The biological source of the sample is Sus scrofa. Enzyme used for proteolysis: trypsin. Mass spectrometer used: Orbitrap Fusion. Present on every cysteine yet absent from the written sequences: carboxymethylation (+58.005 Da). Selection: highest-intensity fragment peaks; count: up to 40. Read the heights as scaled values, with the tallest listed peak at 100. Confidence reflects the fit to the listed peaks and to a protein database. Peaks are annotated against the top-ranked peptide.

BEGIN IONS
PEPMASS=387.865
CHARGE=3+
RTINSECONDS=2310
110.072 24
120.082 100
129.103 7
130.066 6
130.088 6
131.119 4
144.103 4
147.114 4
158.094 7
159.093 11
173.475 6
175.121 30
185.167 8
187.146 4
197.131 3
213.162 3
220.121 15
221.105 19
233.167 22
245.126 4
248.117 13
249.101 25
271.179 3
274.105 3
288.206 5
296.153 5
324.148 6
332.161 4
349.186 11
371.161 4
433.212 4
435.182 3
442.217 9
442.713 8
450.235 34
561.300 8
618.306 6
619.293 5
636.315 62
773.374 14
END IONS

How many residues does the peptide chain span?
Residue count: 9.

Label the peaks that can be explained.
y1 +R 175.121, y3 +SS 349.186, y4 +T 450.235, y5 +W 636.315, y6 +H 773.374, y1-NH3 158.094, y2-NH3 245.126, y3-NH3 332.161, y4-NH3 433.212, y5-H2O 618.306, y5-NH3 619.293, y7-NH3^2 442.713, b7-NH3^2 442.217, a2 233.167, internal HW-CO 296.153, internal HW 324.148, Imm-H 110.072, Imm-F 120.082, Imm-W 159.093

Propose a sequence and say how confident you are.
FIQHWTSSR
Reliability: 0.99
Other contenders: nothing close

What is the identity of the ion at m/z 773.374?
The peak at m/z 773.374 belongs to y6, i.e. the last 6 residues (HWTSSR), charge 1+.

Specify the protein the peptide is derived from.
C-type lectin domain-containing protein (A0A4X1VP71), residues 146 to 154 (other genes whose proteins hold it: 1).

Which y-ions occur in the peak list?
y1, y3, y4, y5 and y6.

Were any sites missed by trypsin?
It has none.